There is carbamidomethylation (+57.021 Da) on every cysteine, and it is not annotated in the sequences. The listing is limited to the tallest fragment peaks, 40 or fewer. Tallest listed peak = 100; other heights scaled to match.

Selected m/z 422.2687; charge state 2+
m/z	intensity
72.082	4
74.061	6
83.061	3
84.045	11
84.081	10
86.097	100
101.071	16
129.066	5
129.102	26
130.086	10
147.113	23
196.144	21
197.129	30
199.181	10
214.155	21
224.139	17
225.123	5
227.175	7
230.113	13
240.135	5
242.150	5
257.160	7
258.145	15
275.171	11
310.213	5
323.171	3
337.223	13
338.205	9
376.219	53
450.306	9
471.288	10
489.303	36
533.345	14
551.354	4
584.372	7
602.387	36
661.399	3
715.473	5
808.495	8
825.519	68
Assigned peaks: 86.10 = imm. L/I, 376.22 = y3, 602.39 = y5, 489.30 = y4, 129.10 = y1-H2O, 147.11 = y1, 214.16 = a2, 224.14 = b2-H2O, 101.07 = a1, 258.15 = y2-NH3, 230.11 = TQ internal, 337.22 = b3-H2O, 275.17 = y2, 84.05 = imm. Q-NH3, 84.08 = imm. K-NH3, 471.29 = y4-H2O, 130.09 = y1-NH3, 199.18 = LL-CO internal, 450.31 = b4-H2O, 338.21 = b3-NH3, 257.16 = y2-H2O, 584.37 = y5-H2O, 227.18 = LL internal, 74.06 = imm. T, 225.12 = b2-NH3, 715.47 = y6, 242.15 = b2, 551.35 = b5-H2O
Peptide call: QLLLTQK (99%)
Molecular formula: C38H70N10O11
Intensity explained: 75%
Bond coverage: 6 of 6
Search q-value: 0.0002
Protein: RagB/SusD domain protein (Fjoh_0404, A5FMX2)
Residues: 108-114
Precursor neutral mass: 842.523 Da
Residues whose order the peaks leave open: none

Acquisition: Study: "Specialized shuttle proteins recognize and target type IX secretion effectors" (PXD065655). Species sampled: Flavobacterium johnsoniae. Experimental condition: strain: CJ1827 (streptomycin-resistant derivative of ATCC 17061); material: cell lysate; medium: Casitone Yeast Extract (CYE); extract: anti-GFP co-immunoprecipitation after DSSO cross-linking. Digest: trypsin. Instrument used: Q Exactive Plus. Fragments with a clear isotope pattern were recalculated as singly charged ions.